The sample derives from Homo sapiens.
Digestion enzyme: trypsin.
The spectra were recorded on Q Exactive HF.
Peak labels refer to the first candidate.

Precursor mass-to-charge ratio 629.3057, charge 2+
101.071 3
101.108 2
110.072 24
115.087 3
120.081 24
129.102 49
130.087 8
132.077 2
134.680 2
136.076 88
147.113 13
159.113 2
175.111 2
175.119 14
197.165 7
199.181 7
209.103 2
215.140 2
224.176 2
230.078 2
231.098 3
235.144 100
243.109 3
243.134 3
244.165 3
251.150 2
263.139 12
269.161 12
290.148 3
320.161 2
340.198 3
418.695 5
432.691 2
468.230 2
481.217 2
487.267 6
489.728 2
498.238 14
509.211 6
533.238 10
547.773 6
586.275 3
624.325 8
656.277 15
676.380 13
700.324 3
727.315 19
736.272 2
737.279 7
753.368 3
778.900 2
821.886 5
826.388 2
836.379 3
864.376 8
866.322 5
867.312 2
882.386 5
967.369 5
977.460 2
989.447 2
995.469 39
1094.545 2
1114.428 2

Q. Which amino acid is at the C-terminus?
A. Leucine or isoleucine, symbol L/I.

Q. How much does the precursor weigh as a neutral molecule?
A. Take the m/z, subtract 1.00728, multiply what remains by 2, and you get 1256.597 Da.

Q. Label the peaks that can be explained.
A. 101.07 imm. Q, 110.07 imm. H, 120.08 imm. F, 136.08 imm. Y, 209.10 internal AH, 235.14 a2, 243.11 internal GGQ, 251.15 y2-H2O, 263.14 b2, 269.16 y2, 320.16 b3, 340.20 y3, 487.27 y4, 489.73 y9-NH3^2, 498.24 y9^2, 547.77 y10^2, 624.33 y5, 753.37 y6, 977.46 y9-H2O, 989.45 b9, 995.47 y9, 1094.55 y10

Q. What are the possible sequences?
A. YVGGQEHFAHL [0.99]

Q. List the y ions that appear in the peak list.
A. y2, y3, y4, y5, y6, y9 and y10.

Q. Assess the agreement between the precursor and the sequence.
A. Using the theoretical m/z of 629.3042, one obtains an error of +2.4 ppm.